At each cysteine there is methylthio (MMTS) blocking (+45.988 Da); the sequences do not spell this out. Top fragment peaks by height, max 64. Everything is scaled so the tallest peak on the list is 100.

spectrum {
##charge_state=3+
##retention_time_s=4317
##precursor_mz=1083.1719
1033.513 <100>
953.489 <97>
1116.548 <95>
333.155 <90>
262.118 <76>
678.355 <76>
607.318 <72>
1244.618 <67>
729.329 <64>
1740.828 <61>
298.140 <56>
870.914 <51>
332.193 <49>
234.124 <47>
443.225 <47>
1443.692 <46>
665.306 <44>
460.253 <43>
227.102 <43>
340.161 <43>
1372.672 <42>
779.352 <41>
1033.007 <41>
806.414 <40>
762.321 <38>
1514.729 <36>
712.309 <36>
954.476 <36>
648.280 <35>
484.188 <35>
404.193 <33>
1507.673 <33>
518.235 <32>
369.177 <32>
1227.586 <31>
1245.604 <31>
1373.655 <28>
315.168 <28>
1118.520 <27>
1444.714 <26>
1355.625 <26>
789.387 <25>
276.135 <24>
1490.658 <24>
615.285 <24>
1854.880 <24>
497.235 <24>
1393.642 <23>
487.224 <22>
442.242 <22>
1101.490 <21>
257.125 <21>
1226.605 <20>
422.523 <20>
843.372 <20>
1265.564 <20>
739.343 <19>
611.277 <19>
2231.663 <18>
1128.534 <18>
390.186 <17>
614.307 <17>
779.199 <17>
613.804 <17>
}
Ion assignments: 953.489 [y8] | 1116.548 [y9] | 333.155 [b3] | 262.118 [b2] | 678.355 [y6] | 607.318 [y5] | 1244.618 [y10] | 729.329 [int PNQFQN] | 1740.828 [y15] | 298.140 [int PEA] | 870.914 [y15^2+] | 332.193 [y3] | 234.124 [a2] | 443.225 [y4-NH3] | 1443.692 [y12] | 665.306 [b6] | 460.253 [y4] | 227.102 [int PE] | 340.161 [int PNQ] | 1372.672 [y11] | 779.352 [b7] | 806.414 [y7] | 762.321 [b7-NH3] | 1514.729 [y13] | 648.280 [b6-NH3] | 404.193 [b4] | 1507.673 [b13] | 518.235 [b5] | 369.177 [int PEAA] | 1227.586 [y10-NH3] | 315.168 [y3-NH3] | 1118.520 [b10] | 1355.625 [y11-NH3] | 789.387 [y7-NH3] | 276.135 [int QF] | 1490.658 [b13-NH3] | 615.285 [int PNQFQ] | 1854.880 [y16] | 497.235 [int PEAAQ] | 1393.642 [b12] | 442.242 [y4-H2O] | 1101.490 [b10-NH3] | 257.125 [int QQ] | 1265.564 [b11]
First choice: NFAANFNPNQFQNPEAAQQYFQAFQQGK
Match confidence: 99%
Next best: none close
Mods: none
Elemental formula: C147H203N41O44
Calculated monoisotopic mass: 3246.4908 Da
Bond coverage: 21 of 27
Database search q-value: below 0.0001
Protein: LOW QUALITY PROTEIN: homeobox protein 2-like (LOC108253070, A0A3Q0J9Q9)
Organism: Diaphorina citri
Observed mass: 3246.494 Da
Residues the ladder does not order: N1-F2, P8-Q10, P14-E15, Q26-K28

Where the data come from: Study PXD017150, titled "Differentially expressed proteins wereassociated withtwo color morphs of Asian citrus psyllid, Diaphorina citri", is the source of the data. The sample originates from Diaphorina citri. The proteins were cleaved with trypsin. Tandem mass spectra were obtained on Q Exactive.